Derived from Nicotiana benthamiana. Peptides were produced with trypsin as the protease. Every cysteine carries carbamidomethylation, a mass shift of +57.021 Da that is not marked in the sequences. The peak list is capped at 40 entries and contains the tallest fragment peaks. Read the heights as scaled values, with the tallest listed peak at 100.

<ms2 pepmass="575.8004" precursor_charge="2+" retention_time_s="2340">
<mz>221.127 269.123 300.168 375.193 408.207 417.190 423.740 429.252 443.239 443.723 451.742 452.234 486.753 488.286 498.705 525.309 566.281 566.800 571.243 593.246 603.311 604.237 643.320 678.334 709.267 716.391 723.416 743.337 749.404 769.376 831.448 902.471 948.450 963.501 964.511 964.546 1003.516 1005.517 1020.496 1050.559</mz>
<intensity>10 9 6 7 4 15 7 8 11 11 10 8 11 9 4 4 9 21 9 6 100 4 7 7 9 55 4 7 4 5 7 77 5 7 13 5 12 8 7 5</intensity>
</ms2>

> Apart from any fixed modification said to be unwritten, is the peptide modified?
No, none.

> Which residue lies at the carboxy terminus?
Arginine, symbol R.

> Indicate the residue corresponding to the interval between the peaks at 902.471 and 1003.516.
The gap amounts to 101.045; the matching residue is threonine (T) at residue mass 101.048.

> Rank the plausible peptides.
  FTWIDLAER 99%

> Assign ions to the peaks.
603.31	y5
902.47	y7
716.39	y6
566.80	precursor-H2O²⁺
417.19	b3-H2O
1003.52	y8
221.13	a2
451.74	y7²⁺
488.29	y4
375.19	y3
300.17	int(WI)

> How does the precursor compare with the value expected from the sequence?
The theoretical value, m/z 575.7982, yields a relative error of +3.8 ppm.

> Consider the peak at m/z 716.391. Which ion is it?
m/z 716.391 represents y6, namely the last 6 residues (IDLAER), charge 1+.

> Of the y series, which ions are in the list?
y3, y4, y5, y6, y7 and y8.

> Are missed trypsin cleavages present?
Count: 0.